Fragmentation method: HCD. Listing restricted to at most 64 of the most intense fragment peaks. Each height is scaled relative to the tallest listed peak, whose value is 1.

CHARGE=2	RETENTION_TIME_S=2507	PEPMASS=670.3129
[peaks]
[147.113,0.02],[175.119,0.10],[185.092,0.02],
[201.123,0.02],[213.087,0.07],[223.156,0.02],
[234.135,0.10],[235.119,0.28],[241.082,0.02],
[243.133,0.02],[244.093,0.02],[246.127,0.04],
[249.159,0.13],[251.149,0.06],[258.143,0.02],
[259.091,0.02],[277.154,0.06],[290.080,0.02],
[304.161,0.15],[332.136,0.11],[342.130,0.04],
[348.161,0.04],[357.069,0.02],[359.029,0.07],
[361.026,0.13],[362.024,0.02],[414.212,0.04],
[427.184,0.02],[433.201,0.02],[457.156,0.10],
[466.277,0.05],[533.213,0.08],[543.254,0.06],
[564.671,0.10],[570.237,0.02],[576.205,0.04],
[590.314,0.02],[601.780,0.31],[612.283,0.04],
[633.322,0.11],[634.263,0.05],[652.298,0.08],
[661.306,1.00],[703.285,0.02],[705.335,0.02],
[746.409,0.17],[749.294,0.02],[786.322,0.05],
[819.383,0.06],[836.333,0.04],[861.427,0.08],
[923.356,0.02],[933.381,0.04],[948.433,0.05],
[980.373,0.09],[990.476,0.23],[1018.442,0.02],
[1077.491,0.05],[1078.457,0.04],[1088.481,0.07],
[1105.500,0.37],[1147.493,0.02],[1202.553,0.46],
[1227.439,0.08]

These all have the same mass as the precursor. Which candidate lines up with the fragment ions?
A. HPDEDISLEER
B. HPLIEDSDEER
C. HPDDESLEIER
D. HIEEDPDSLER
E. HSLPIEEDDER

A - HPDEDISLEER. Matched b and y fragment ions: 11 for A, 7 for B, 8 for C, 6 for D and 5 for E.

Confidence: very high, 99%
Assigned peaks: 175.119 [y(1)], 185.092 [internal-PD-28], 201.123 [internal-IS], 213.087 [internal-PD], 235.119 [b(2)], 241.082 [internal-EE-18], 243.133 [internal-LE], 259.091 [internal-EE], 304.161 [y(2)], 332.136 [b(3)-18], 342.130 [internal-PDE], 433.201 [y(3)], 457.156 [internal-PDED], 570.237 [internal-PDEDI], 576.205 [b(5)-18], 601.780 [y(10)^2+], 633.322 [y(5)], 661.306 [prec-18^2+], 746.409 [y(6)], 861.427 [y(7)], 990.476 [y(8)], 1018.442 [b(9)-18], 1088.481 [y(9)-17], 1105.500 [y(9)], 1147.493 [b(10)-18], 1202.553 [y(10)]